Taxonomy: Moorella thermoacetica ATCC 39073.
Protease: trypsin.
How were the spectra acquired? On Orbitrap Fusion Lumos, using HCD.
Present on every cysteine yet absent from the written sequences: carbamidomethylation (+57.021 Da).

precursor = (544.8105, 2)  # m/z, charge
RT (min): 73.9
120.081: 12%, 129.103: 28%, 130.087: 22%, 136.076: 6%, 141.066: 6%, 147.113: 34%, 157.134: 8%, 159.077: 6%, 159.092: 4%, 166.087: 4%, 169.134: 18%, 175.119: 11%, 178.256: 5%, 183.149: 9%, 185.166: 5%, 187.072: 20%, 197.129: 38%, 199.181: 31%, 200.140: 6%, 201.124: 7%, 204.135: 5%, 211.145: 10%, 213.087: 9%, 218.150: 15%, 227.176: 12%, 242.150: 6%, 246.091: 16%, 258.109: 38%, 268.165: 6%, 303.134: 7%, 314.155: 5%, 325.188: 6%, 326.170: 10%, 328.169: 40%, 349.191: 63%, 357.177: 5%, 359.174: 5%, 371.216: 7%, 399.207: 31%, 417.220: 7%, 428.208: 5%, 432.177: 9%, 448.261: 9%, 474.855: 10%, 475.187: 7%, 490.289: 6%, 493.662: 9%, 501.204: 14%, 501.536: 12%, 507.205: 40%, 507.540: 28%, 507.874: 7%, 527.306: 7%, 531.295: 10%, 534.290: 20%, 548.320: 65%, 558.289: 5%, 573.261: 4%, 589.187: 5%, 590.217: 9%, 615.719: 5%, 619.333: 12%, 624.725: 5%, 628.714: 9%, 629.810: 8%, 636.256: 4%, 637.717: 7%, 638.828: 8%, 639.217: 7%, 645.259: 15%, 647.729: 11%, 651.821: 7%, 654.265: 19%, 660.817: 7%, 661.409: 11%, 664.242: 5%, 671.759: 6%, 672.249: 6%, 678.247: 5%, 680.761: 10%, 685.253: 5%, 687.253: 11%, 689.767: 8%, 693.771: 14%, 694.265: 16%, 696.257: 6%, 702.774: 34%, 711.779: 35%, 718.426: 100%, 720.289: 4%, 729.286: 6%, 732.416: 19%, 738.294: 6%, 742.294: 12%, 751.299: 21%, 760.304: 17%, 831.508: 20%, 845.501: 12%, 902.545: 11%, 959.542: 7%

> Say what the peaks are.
{"y1 +R": 175.119, "y4 +PLY": 548.320, "y5 +L": 661.409, "y6 +G": 718.426, "y7 +L": 831.508, "y8 +A": 902.545, "b2 +AD": 187.072, "b3 +A": 258.109, "y4-NH3": 531.295, "a2": 159.077, "internal-ALG": 242.150, "internal-GLP": 268.165, "internal-DALG": 357.177, "imm. Y": 136.076}

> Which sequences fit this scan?
- ADALGLPLYR - 99%

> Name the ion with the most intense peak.
m/z 718.426 is identified as y6, representing the last 6 residues (GLPLYR), charge 1+.

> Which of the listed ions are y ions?
y1, y4, y5, y6, y7 and y8.